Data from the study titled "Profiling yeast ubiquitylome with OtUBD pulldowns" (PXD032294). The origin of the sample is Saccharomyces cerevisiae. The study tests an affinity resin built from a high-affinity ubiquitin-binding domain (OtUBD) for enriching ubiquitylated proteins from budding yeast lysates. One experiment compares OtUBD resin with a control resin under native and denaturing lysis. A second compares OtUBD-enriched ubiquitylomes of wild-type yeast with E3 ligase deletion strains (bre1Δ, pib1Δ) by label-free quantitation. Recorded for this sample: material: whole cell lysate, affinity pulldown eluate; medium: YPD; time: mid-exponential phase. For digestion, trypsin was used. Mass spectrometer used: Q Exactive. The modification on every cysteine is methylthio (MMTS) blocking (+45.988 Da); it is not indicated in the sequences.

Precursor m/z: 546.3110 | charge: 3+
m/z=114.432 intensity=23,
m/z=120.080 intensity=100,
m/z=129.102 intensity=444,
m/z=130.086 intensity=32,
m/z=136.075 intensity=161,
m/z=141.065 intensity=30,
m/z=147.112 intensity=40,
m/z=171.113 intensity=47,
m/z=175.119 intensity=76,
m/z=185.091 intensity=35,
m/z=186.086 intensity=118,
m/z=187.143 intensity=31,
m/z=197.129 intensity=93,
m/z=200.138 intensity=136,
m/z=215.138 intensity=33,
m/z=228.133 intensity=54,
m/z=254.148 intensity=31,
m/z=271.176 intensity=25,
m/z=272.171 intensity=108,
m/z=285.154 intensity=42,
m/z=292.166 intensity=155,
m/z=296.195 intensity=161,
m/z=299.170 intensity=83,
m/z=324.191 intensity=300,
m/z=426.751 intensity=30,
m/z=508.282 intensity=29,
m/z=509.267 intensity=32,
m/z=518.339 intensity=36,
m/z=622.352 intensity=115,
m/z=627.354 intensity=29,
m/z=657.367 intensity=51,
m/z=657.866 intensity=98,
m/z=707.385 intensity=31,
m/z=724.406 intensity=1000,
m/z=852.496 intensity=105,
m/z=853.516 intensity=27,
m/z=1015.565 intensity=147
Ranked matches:
1. [Gln->pyro-Glu]-QLVANIYKPNQIPR (99%)
Mods: cyclisation to pyroglutamate on the N-terminus | Chemical formula: C75H121N21O20 | Intensity explained: 76% | Backbone bonds with an ion: 8 of 13 | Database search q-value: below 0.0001 | Protein match: Arrestin-related trafficking adapter 6 (ALY1, P36117) | Protein positions: 620-633 | Residues the ladder does not order: Q1-V3, A4-N5, N10-I12
Ions assigned: 724.41 y6, 324.19 b3, 296.20 a3, 136.08 Y immonium, 292.17 internal YK, 1015.57 y8, 200.14 internal NI-28, 186.09 internal AN, 622.35 b6, 272.17 y2, 852.50 y7, 197.13 a2, 299.17 internal ANI, 175.12 y1, 228.13 internal NI, 657.37 y11^2, 171.11 internal VA, 285.15 internal VAN, 509.27 b5, 707.39 y6-17, 426.75 y7^2, 508.28 y8^2, 627.35 y5